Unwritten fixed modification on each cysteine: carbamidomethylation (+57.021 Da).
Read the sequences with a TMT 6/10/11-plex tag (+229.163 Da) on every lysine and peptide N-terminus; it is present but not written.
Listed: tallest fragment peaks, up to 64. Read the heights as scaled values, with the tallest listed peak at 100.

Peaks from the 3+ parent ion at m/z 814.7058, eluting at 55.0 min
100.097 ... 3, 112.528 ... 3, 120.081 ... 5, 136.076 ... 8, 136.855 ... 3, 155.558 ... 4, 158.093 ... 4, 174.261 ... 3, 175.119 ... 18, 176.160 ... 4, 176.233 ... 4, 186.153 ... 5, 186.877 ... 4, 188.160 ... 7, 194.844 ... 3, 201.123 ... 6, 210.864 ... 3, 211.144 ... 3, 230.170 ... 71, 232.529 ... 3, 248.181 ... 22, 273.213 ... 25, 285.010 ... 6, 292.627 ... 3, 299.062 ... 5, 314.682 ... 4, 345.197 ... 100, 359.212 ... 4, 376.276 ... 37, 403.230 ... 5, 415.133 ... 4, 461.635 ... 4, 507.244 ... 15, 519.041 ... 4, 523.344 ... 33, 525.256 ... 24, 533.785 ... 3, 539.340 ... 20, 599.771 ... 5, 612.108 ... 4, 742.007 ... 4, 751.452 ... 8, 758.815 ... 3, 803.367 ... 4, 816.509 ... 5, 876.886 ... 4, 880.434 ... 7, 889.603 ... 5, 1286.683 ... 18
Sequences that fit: unassigned
Measured neutral mass: 2441.096 Da

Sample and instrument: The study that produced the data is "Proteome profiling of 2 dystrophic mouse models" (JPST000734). Material from Mus musculus was analysed. Recorded for this sample: strain: C57BL/6 background; material: tibialis anterior muscle; health: mixed: healthy and Duchenne muscular dystrophy models; time: 16 weeks of age; multiplexed genotypes: wild type, mdx, mdx52 (3 mice each); fraction: IEF fraction 02. The protein sample was treated with trypsin for digestion. MS instrument: Q Exactive | fragmentation: HCD.